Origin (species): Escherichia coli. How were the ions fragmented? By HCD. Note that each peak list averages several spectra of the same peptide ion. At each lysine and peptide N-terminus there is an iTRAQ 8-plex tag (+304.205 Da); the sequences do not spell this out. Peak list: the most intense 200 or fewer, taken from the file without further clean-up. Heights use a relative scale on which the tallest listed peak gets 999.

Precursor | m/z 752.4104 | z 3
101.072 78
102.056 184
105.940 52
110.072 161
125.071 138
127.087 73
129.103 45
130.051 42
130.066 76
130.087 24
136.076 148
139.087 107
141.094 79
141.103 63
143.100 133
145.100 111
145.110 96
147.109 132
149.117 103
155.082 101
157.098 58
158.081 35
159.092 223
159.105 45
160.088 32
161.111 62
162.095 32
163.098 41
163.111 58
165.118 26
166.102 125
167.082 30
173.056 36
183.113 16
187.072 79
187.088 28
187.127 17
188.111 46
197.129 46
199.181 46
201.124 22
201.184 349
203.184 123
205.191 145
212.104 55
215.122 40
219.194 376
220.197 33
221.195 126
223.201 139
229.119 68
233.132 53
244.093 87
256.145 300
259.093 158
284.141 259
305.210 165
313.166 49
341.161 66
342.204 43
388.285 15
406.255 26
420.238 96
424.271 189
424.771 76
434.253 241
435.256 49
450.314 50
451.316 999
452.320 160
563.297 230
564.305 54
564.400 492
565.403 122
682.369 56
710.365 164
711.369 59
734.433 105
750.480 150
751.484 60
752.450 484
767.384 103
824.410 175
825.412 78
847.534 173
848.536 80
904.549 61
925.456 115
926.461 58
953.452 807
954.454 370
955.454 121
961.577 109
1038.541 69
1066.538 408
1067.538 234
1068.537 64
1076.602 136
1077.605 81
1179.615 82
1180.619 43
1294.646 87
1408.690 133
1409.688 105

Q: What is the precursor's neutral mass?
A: Computed: 2254.209 Da. Method: (m/z − 1.00728) × 3.

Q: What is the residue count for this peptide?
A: Peptide length = 15 residues.

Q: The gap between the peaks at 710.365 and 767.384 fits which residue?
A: Observed 57.019, residue mass 57.021, matched to glycine (G).

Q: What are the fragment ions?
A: immonium E at 102.056 | int. GP-CO at 127.087 | int. GP at 155.082 | immonium W at 159.092 | int. DG at 173.056 | int. GE at 187.072 | int. ID-CO at 201.124 | int. GGP at 212.104 | int. ID at 229.119 | int. GGE at 244.093 | int. PW-CO at 256.145 | int. PW at 284.141 | intact tag at 305.210 | int. GPW at 341.161 | int. LID at 342.204 | a1 at 406.255 | y4++ at 424.271 | y4++ 13C at 424.771 | b1 at 434.253 | b1 13C at 435.256 | y1 at 451.316 | y1 13C at 452.320 | b2 at 563.297 | b2 13C at 564.305 | y2 at 564.400 | y2 13C at 565.403 | a3 at 682.369 | b3 at 710.365 | b3 13C at 711.369 | y3 at 750.480 | y3 13C at 751.484 | b4 at 767.384 | b5 at 824.410 | b5 13C at 825.412 | y4 at 847.534 | y4 13C at 848.536 | y5 at 904.549 | a6 at 925.456 | a6 13C at 926.461 | b6 at 953.452 | b6 13C at 954.454 | b6 13C2 at 955.454 | y6 at 961.577 | a7 at 1038.541 | b7 at 1066.538 | b7 13C at 1067.538 | b7 13C2 at 1068.537 | y7 at 1076.602 | y7 13C at 1077.605 | b8 at 1179.615 | b8 13C at 1180.619 | b9 at 1294.646 | b11 at 1408.690 | b11 13C at 1409.688

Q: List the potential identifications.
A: {"EEFGGELIDGGPWLK": "confident"}

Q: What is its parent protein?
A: Isocitrate dehydrogenase [NADP] (icd, P08200), residues 251 to 265.

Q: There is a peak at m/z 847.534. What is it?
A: m/z 847.534 is due to y4, that is, the last 4 residues (PWLK), charge 1+.